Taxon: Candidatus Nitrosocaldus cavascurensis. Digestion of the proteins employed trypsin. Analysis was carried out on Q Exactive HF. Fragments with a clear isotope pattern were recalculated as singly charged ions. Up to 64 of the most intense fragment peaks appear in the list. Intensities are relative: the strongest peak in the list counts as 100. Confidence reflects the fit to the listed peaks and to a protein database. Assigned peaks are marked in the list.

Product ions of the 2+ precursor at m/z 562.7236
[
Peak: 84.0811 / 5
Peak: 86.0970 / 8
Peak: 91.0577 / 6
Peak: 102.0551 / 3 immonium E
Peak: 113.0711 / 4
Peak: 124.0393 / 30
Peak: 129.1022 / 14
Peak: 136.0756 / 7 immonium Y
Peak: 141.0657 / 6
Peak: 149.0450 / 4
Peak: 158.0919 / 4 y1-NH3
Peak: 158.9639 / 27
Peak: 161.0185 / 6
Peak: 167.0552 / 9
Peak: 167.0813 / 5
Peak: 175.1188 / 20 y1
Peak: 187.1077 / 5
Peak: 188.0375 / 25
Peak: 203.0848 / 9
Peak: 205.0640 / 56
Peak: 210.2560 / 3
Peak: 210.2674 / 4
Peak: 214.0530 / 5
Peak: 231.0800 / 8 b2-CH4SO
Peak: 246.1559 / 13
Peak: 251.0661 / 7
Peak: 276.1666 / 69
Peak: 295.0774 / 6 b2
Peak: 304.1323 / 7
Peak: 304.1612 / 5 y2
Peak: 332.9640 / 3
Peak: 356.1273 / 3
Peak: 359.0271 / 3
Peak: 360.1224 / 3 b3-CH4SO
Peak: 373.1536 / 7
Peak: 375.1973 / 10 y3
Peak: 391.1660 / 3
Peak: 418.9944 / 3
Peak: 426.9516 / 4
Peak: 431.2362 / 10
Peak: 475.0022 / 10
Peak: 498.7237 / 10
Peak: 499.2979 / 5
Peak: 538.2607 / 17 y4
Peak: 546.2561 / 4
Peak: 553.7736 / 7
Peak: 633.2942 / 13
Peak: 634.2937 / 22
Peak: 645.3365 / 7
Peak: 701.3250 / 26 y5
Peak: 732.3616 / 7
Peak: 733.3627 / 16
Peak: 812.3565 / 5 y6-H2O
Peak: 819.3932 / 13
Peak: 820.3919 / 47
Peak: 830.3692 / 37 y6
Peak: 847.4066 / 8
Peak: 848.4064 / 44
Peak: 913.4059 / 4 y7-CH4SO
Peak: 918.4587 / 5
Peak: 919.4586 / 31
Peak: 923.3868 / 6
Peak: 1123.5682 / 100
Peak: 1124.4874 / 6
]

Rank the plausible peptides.
M(+15.99)M(+15.99)EYYAER
Est. probability: 0.99

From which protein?
Uncharacterized protein (NCAV_0073, A0A2K5ANR1), residues 134 to 141.